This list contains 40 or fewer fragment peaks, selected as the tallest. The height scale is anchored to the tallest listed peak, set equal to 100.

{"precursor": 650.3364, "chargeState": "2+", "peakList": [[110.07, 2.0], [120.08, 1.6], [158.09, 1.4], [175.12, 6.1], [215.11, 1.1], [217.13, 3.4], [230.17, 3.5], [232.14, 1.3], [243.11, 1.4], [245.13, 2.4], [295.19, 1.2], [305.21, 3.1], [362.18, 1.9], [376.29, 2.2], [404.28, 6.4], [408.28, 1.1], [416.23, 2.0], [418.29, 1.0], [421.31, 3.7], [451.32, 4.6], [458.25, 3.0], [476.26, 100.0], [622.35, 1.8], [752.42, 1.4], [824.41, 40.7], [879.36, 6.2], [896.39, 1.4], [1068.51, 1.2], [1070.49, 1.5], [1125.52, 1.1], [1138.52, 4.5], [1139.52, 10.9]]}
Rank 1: [TMTpro]-VW[Dioxidation]SDPFGR
Posterior probability: 0.90
Mods: a TMTpro tag on the N-terminus and dioxidation on W2; Formula: C53[13C]7H87N13[15N]2O17; Theoretical neutral mass: 1298.6580 Da; Mass error: +0.2 ppm; Share of listed intensity explained: 82%; Bond coverage: 5 of 7; Protein's organism: Mus musculus; Measured neutral mass: 1298.658 Da; Order taken from the database: S3-D4, P5-F6
Annotated peaks:
120.08: Imm-F
158.09: y1-NH3
175.12: y1
215.11: y2-NH3
217.13: int PF-CO
232.14: y2
245.13: int PF
305.21: whole tag
362.18: y3-NH3
376.29: a1
404.28: b1
458.25: y4-H2O
476.26: y4
622.35: b2
824.41: b4
879.36: y7-NH3
896.39: y7

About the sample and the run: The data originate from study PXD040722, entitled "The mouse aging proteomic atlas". Taxonomy: Mus musculus. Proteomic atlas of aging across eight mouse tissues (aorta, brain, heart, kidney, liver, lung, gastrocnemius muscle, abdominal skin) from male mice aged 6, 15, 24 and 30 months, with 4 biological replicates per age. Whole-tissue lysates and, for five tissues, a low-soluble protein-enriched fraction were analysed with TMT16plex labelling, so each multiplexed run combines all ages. Peptides were generated by digestion with trypsin. Measurements were performed with Orbitrap Fusion Lumos as the instrument.